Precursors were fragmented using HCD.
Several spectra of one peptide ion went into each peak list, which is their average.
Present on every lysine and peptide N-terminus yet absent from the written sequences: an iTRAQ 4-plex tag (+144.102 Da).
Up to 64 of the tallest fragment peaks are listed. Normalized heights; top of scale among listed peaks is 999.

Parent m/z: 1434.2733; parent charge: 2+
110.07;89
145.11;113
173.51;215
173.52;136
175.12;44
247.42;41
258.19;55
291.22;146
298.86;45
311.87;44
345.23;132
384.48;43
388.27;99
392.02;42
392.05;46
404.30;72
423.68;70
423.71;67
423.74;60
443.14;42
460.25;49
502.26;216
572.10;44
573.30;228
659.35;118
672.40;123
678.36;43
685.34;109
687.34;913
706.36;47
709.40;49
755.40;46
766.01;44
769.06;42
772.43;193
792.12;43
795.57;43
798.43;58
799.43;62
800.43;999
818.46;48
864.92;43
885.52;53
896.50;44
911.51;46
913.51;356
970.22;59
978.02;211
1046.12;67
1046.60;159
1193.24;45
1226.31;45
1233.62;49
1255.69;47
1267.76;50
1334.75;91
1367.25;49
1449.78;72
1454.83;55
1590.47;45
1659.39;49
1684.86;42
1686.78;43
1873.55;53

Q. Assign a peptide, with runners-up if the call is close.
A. IEDANLIPPVPDDKFQDLVDAVR
How sure: 99%

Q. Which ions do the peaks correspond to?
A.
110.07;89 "none"
145.11;113 "whole tag"
173.51;215 "none"
173.52;136 "none"
175.12;44 "y(1)"
247.42;41 "none"
258.19;55 "b(1)"
291.22;146 "none"
298.86;45 "none"
311.87;44 "none"
345.23;132 "y(3)"
384.48;43 "none"
388.27;99 "none"
392.02;42 "none"
392.05;46 "none"
404.30;72 "none"
423.68;70 "none"
423.71;67 "none"
423.74;60 "none"
443.14;42 "none"
460.25;49 "y(4)"
502.26;216 "b(3)"
572.10;44 "none"
573.30;228 "b(4)"
659.35;118 "a(5)"
672.40;123 "y(6)"
678.36;43 "none"
685.34;109 "none"
687.34;913 "b(5)"
706.36;47 "none"
709.40;49 "none"
755.40;46 "none"
766.01;44 "none"
769.06;42 "none"
772.43;193 "a(6)"
792.12;43 "none"
795.57;43 "none"
798.43;58 "none"
799.43;62 "none"
800.43;999 "b(6)"
818.46;48 "none"
864.92;43 "none"
885.52;53 "a(7)"
896.50;44 "none"
911.51;46 "none"
913.51;356 "b(7)"
970.22;59 "none"
978.02;211 "y(16)(2+)"
1046.12;67 "none"
1046.60;159 "none"
1193.24;45 "none"
1226.31;45 "none"
1233.62;49 "none"
1255.69;47 "none"
1267.76;50 "none"
1334.75;91 "y(10)"
1367.25;49 "none"
1449.78;72 "y(11)"
1454.83;55 "none"
1590.47;45 "none"
1659.39;49 "none"
1684.86;42 "none"
1686.78;43 "none"
1873.55;53 "none"